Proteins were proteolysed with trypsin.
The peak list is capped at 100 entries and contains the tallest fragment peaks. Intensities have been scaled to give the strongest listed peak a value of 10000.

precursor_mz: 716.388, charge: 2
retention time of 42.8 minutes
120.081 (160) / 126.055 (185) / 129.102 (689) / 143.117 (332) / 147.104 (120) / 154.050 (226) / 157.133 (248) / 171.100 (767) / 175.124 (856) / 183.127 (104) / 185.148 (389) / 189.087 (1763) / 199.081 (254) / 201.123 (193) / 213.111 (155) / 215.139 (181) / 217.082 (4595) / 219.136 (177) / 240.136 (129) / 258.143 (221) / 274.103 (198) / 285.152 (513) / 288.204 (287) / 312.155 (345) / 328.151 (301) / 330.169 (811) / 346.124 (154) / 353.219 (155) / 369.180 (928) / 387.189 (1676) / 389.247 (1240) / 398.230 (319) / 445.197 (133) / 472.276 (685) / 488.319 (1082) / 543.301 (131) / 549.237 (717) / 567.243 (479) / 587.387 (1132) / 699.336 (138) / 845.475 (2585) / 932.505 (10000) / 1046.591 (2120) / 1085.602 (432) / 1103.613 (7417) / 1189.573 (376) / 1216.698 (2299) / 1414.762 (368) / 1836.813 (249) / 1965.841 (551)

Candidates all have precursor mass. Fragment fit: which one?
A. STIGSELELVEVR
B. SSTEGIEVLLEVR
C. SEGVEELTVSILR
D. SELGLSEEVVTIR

Option D: SELGLSEEVVTIR. A count of matched b and y ions gives 1 for A, 0 for B, 5 for C and 9 for D.

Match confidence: 0.99
Assignments: [(189.09, "a2+"), (201.12, "internal LS"), (215.14, "internal TI"), (217.08, "b2+"), (240.14, "internal GLS-H2O"), (258.14, "internal GLS"), (288.20, "y2+"), (312.16, "b3-H2O+"), (330.17, "b3+"), (346.12, "internal SEE"), (369.18, "b4-H2O+"), (387.19, "b4+"), (389.25, "y3+"), (445.20, "internal SEEV"), (488.32, "y4+"), (543.30, "y10-NH3++"), (587.39, "y5+"), (845.48, "y7+"), (932.51, "y8+")]